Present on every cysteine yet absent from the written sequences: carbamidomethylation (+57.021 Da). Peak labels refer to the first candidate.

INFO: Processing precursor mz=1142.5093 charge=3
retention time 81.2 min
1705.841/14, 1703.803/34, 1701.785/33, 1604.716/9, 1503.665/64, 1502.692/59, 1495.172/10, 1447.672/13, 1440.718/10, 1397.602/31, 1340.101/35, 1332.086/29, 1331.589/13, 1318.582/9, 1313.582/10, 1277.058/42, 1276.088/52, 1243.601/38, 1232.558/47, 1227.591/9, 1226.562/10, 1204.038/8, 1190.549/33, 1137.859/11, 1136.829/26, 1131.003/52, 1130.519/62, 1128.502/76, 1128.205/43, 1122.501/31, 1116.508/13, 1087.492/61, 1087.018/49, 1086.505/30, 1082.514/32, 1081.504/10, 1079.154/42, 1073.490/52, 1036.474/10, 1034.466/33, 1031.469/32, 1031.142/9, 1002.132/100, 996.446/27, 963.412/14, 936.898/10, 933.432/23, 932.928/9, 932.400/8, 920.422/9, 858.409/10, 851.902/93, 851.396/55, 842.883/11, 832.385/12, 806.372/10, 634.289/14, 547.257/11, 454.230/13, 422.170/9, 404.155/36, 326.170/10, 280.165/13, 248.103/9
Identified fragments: 248.10 [b2]; 326.17 [internal PLD]; 404.16 [b4-H2O]; 422.17 [b4]; 454.23 [internal PLDQ]; 936.90 [y16-NH3++]; 1031.14 [y28+++]; 1031.47 [y28+++ 13C]; 1079.15 [y30+++]; 1130.52 [y20++]; 1136.83 [parent-NH3+++]; 1204.04 [y21++]; 1226.56 [y10]; 1232.56 [y22++]; 1276.09 [y23++]; 1313.58 [y11]; 1331.59 [y24-NH3++]; 1332.09 [y24-NH3++ 13C]; 1340.10 [y24++]; 1397.60 [y25++]; 1502.69 [y27++]
Peptide matches: {"[Carbamyl]-FGSSPLDQSGFSPSVQSHSHSFNQSSSSQWR": 0.90}
Chemical formula: C146H209N45O52
Theoretical neutral mass: 3424.5093 Da
Intensity explained: 31%
Protein's organism: Homo sapiens
Precursor neutral mass: 3424.506 Da

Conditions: Organism(s): Homo sapiens. Experimental condition: strain: U2OS; treatment: hydroxyurea; time: 2 h; extract: His10-SUMO-2 conjugate purification (denaturing). The digestion used trypsin. The experiment used HCD for fragmentation.